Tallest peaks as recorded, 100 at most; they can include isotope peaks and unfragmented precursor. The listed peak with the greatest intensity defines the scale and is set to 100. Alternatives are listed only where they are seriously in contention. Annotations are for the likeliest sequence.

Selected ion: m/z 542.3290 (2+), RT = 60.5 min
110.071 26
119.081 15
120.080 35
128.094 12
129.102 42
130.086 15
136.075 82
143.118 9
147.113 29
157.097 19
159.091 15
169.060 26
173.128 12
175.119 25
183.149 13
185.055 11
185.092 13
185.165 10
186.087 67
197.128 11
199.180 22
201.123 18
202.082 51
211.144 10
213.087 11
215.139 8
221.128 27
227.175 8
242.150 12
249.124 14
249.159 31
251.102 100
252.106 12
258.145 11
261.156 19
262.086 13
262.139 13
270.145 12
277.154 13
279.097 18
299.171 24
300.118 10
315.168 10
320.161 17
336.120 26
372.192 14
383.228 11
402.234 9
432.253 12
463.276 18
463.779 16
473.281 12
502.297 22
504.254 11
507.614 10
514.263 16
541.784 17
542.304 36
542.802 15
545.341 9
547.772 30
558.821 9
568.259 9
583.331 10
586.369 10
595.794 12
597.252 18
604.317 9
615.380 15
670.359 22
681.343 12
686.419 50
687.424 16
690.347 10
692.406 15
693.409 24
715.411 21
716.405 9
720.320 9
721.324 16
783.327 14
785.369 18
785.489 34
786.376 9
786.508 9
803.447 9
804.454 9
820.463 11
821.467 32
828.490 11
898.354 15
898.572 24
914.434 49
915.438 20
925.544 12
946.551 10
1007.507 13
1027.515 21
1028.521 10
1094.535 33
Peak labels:
mz,ion
147.113,y1
261.156,y2
502.297,y4
615.380,y5
686.419,y6
785.489,y7
898.572,y8
186.087,b2
299.171,b3
129.102,y1-H2O
130.086,y1-NH3
372.192,y3-NH3
169.060,b2-NH3
687.424,y6 M+1
Candidate: GQIVAILQNK
Confidence: secure, 99%
Modified residues: none | Formula: C48H86N14O14 | Calculated mass: 1082.6448 Da | Precursor mass error: -1.2 ppm | Explained intensity: 21% | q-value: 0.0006 | Organism: Homo sapiens | Observed mass: 1082.643 Da
Another precursor seems to contribute: TC[+57.0215]QFLSIGR, charge 2, m/z 541.28; its peaks: y1 175.119, b2 262.086, y4 432.253, y5 545.341, y6 692.406, y7 820.463

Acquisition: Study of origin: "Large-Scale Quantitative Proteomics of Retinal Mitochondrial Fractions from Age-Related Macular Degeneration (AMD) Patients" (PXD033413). Species: Homo sapiens. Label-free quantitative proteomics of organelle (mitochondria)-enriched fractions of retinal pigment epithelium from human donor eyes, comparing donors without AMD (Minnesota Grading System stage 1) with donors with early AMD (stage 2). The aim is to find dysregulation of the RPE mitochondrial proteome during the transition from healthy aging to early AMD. Proteins were subjected to digestion with trypsin. What were the spectra measured on? Orbitrap Fusion Lumos.